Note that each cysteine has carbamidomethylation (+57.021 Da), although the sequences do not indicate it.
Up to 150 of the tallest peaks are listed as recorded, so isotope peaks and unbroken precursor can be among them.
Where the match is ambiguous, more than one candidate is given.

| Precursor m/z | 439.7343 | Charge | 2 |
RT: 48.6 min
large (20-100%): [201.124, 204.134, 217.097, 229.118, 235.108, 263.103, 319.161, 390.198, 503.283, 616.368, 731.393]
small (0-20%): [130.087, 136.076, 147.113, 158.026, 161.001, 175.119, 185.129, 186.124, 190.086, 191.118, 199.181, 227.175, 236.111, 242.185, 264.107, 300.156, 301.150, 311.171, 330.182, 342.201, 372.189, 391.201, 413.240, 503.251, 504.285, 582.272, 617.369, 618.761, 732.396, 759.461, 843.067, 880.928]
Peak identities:
130.087,y1-NH3
147.113,y1
185.129,int. IA
186.124,y2-H2O
199.181,int. II-CO
201.124,int. DI-CO
204.134,y2
227.175,int. II
229.118,int. DI
235.108,a2
236.111,a2 M+1
263.103,b2
264.107,b2 M+1
300.156,int. IAD
301.150,y3-H2O
319.161,y3
342.201,int. DII
372.189,y4-H2O
390.198,y4
391.201,y4 M+1
413.240,int. DIIA
503.283,y5
504.285,y5 M+1
616.368,y6
617.369,y6 M+1
731.393,y7
732.396,y7 M+1
Leading candidate: FDIIADGK
Confidence: near certain
Alternative assignments: none
Modified residues: none
Calculated mass: 877.4545 Da
Backbone bonds with an ion: 7 of 7
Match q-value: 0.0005
From protein: Titin (Ttn, A2ASS6)
Residues whose order the peaks leave open: none

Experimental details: Biological source: Mus musculus. The study examines homozygous knock-in mice carrying the myofibrillar myopathy-associated filamin C p.W2711X truncation to uncover mechanisms of sarcomeric lesion formation. Type I and type II fibers were laser-microdissected from soleus muscle of homozygous and wild-type mice and compared by label-free spectral-counting proteomics. Laser microdissection of type I and II soleus fiber sarcoplasm; formic acid lysis, reduction/alkylation, tryptic digestion; ~200 ng peptides on UltiMate 3000 nano LC coupled to Q Exactive, label-free DDA; Mascot search, spectral counting. For digestion, trypsin was used. Instrument | Q Exactive.